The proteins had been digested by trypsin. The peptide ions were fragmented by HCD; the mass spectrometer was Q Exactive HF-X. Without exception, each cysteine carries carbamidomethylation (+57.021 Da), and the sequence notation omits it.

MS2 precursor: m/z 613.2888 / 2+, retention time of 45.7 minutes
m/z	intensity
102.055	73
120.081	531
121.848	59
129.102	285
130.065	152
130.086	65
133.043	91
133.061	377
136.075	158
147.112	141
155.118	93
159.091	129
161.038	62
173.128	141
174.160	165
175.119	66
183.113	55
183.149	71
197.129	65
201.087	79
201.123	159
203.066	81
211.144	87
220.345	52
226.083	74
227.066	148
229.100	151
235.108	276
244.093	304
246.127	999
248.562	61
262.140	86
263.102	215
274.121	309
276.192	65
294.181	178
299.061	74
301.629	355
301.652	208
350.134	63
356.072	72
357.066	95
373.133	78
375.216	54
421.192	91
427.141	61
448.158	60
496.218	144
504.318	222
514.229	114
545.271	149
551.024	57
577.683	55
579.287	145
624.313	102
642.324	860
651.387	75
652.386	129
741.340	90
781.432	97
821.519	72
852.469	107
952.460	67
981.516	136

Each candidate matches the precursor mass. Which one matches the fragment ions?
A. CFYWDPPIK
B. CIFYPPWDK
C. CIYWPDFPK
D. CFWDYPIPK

The answer is B. Compare the matched b and y ions: 1 for A, 7 for B, 3 for C and 1 for D.

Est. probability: 99%
Peak assignments: 246.127 (a2); 642.324 (y5); 120.081 (Imm-F); 274.121 (b2); 129.102 (y1-H2O); 136.075 (Imm-Y); 545.271 (y4); 496.218 (int PPWD); 147.112 (y1); 159.091 (Imm-W); 624.313 (y5-H2O); 133.043 (a1); 421.192 (b3); 262.140 (y2); 952.460 (y7); 130.086 (y1-NH3)